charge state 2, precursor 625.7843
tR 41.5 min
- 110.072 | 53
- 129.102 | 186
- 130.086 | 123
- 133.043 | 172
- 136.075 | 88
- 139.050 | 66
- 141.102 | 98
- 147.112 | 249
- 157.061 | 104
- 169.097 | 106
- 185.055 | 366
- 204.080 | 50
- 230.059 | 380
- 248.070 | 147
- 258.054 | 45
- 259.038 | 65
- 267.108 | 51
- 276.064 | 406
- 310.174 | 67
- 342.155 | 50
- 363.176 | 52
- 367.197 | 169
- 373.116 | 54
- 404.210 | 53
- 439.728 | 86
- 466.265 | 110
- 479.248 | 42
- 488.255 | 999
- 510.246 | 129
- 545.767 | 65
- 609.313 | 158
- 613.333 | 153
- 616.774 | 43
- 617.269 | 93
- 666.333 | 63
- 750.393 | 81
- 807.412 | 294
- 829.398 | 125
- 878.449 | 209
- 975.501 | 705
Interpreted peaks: 110.072 (Imm-H), 129.102 (y1-H2O), 130.086 (y1-NH3), 133.043 (a1), 136.075 (Imm-Y), 141.102 (int(PA-CO)), 147.112 (y1), 169.097 (int(PA)), 248.070 (a2), 258.054 (b2-H2O), 276.064 (b2), 310.174 (y2), 342.155 (int(GHF)), 363.176 (int(PAGH)), 367.197 (y3), 373.116 (b3), 404.210 (y7++), 439.728 (y8++), 466.265 (y4), 488.255 (y9++), 510.246 (int(PAGHF)), 545.767 (y10++), 609.313 (int(PAGHFV)), 613.333 (y5), 616.774 (p-H2O++), 617.269 (p-NH3++), 750.393 (y6), 807.412 (y7), 878.449 (y8), 975.501 (y9)
Ranked matches:
  C(cam)DPAGHFVGYK	firm
Elemental formula: C56H79N15O16S
Monoisotopic mass: 1249.5550 Da
Error: -0.8 ppm
Matched intensity: 80%
Bonds covered: 10 of 10
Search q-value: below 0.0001
Observed mass: 1249.554 Da
Residues the ladder does not order: none

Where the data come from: The analysed material came from Marchantia polymorpha. The proteins underwent trypsin digestion. Spectra were recorded on Q Exactive Plus using HCD fragmentation.